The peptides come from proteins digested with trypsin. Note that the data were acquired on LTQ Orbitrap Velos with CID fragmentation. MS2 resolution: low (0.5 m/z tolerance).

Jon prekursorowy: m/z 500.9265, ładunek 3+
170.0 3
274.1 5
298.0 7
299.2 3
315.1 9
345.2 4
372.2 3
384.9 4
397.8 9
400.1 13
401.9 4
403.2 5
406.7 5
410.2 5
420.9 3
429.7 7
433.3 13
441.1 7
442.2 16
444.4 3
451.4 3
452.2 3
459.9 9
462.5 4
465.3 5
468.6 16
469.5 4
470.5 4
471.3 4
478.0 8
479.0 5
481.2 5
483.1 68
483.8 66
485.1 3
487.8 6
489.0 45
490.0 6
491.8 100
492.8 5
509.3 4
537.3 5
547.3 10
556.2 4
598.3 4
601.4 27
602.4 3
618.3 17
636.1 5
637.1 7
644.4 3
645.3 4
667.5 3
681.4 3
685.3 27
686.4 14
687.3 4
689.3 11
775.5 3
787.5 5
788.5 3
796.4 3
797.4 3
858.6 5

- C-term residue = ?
  Lysine, written K.

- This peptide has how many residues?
  15 amino acid residues.

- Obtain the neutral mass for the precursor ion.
  1499.758 Da, where the mass equals 3 times (m/z − 1.00728).

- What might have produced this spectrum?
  {"EVAQVATIAANGDNK": "almost certain"}

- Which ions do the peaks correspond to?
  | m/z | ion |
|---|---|
| 601.4 | y12^2+ |
| 618.3 | y6 |
| 442.2 | b9^2+ |
| 433.3 | y4 |
| 689.3 | y7 |
| 547.3 | y5 |
| 397.8 | b8-H2O^2+ |
| 487.8 | y10^2+ |
| 410.2 | b4-H2O |
| 401.9 | y8^2+ |
| 598.3 | b6 |
| 509.3 | b5-H2O |

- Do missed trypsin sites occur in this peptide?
  Count: 0.

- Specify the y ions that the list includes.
  y4, y5, y6, y7, y8, y10 and y12.

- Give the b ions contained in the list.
  b6 and b9.

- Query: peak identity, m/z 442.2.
  The ion at m/z 442.2 is b9^2+, corresponding to the first 9 residues (EVAQVATIA), charge 2+.